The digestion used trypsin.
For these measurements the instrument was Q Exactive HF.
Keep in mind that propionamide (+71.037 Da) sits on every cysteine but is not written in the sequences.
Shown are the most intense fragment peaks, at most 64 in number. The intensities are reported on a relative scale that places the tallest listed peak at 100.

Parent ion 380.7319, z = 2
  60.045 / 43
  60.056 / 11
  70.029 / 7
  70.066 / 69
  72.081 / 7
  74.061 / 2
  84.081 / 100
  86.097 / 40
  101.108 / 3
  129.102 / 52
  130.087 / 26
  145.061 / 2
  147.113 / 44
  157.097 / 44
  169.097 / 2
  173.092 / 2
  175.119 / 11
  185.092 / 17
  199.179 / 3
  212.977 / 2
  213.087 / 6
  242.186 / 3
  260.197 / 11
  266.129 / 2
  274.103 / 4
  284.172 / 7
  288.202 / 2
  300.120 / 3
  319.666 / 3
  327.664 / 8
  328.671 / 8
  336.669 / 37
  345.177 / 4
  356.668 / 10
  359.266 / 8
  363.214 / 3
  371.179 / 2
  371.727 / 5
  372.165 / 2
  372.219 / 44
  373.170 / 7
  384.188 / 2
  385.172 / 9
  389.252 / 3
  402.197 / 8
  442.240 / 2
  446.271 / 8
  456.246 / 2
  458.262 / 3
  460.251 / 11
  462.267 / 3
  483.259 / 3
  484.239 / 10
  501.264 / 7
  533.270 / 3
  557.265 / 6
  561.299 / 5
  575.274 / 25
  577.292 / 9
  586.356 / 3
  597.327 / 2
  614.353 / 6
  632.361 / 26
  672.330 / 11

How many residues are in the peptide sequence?
Its length is 7 residues.

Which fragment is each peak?
y1 +K 147.11, y2 +L 260.20, y3 +V 359.27, y6 +GTD 632.36, b4 402.20, b5 +V 501.26, b6 +L 614.35, y1-H2O 129.10, y1-NH3 130.09, y2-H2O 242.19, b2-NH3 169.10, b4-H2O 384.19, b4-NH3 385.17, b5-H2O 483.26, b5-NH3 484.24, b6-NH3 597.33, a1 101.11, a6 586.36, prec-H2O(2+) 371.73, prec-NH3(2+) 372.22, int. GTD 274.10, int. GTDV 373.17, imm. V 72.08, imm. T 74.06, imm. K-NH3 84.08, imm. L/I 86.10

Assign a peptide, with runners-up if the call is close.
KGTDVLK [0.95]